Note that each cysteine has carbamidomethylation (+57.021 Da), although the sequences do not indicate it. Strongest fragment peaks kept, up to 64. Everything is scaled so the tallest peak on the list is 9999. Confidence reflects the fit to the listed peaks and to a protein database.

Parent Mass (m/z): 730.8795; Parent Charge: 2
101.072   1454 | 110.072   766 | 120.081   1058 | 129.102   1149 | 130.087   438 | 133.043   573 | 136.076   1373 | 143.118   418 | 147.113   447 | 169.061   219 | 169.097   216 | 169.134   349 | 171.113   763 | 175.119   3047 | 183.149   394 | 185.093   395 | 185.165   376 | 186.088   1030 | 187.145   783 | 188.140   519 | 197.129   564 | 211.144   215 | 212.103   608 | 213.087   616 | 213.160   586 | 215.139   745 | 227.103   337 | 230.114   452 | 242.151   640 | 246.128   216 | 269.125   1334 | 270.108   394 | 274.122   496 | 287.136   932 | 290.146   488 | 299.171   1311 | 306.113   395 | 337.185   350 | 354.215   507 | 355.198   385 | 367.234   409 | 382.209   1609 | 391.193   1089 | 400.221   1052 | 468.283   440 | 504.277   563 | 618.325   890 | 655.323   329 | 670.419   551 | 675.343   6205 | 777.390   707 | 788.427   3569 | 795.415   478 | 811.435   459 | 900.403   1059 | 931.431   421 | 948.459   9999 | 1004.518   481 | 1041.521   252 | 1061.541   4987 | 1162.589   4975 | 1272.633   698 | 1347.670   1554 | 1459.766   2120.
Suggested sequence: IGQTLCLGNLTDR, probability 99%
Modifications: only the fixed ones; Molecular formula: C60H105N19O21S; Monoisotopic mass: 1459.7453 Da; Matched intensity: 74%; Cleavages seen: 12 of 12
Interpreted peaks:
- immonium Q, 101.07
- immonium C(cam), 133.04
- a2+, 143.12
- b2+, 171.11
- y1+, 175.12
- GQ internal, 186.09
- TL-CO internal, 187.15
- TL-H2O internal, 197.13
- QT-H2O internal, 212.10
- TL internal, 215.14
- QT internal, 230.11
- LC-CO internal, 246.13
- GQT-H2O internal, 269.13
- LC internal, 274.12
- GQT internal, 287.14
- y2+, 290.15
- b3+, 299.17
- b4-H2O+, 382.21
- y3+, 391.19
- b4+, 400.22
- y4+, 504.28
- y5+, 618.33
- b6-H2O+, 655.32
- y6+, 675.34
- y7+, 788.43
- y8-NH3+, 931.43
- y8+, 948.46
- y9+, 1061.54
- y10+, 1162.59
- y11-H2O+, 1272.63
- y12+, 1347.67

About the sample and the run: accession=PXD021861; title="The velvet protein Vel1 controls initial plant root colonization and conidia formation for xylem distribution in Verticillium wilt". The sample analysed here came from Verticillium dahliae JR2. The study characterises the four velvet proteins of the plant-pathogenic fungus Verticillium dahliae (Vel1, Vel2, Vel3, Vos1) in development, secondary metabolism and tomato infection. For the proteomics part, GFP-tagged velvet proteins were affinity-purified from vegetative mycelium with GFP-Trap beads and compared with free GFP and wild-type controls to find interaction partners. The sample: strain: JR2; material: mycelium; medium: potato dextrose medium; time: 72 h growth; extract: GFP-Trap affinity pull-down. Enzymatic digestion was performed using trypsin. Analysis was carried out on Q Exactive HF. Peaks come from MaxQuant's processed lists, in which most multiply charged fragments are given as 1+.